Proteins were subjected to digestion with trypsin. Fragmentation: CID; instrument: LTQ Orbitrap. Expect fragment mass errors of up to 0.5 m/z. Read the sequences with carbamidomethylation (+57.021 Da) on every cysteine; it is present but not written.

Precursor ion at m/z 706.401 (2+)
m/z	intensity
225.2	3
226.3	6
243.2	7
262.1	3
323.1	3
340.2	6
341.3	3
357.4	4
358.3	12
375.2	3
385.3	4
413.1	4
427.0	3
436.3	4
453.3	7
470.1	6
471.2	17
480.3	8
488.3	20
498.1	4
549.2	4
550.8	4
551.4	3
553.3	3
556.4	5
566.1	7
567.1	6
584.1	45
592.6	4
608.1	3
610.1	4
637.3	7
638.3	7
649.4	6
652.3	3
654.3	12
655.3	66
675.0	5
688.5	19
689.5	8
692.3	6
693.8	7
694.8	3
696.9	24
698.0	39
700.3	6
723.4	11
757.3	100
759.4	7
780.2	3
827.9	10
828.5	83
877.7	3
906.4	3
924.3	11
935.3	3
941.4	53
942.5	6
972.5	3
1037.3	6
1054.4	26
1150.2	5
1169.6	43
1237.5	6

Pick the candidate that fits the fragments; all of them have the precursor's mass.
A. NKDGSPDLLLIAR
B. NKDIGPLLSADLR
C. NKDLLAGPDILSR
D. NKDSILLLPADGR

Candidate C, NKDLLAGPDILSR. Matched b and y fragment ions: 9 for A, 9 for B, 19 for C and 7 for D.

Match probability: 0.99
Fragment ions: {"y7": 757.3, "y8": 828.5, "b6": 655.3, "y9": 941.4, "b5": 584.1, "y11": 1169.6, "y10": 1054.4, "y4": 488.3, "b3 or y3-NH3": 358.3, "b9": 924.3, "b4-H2O": 453.3, "b6-NH3": 638.3, "b6-H2O": 637.3, "b2": 243.2, "b3-H2O": 340.2, "y6": 700.3, "y12²⁺": 649.4, "y9 iso1": 942.5, "b12": 1237.5, "a5": 556.4, "y3": 375.2, "y2": 262.1, "b9-H2O": 906.4}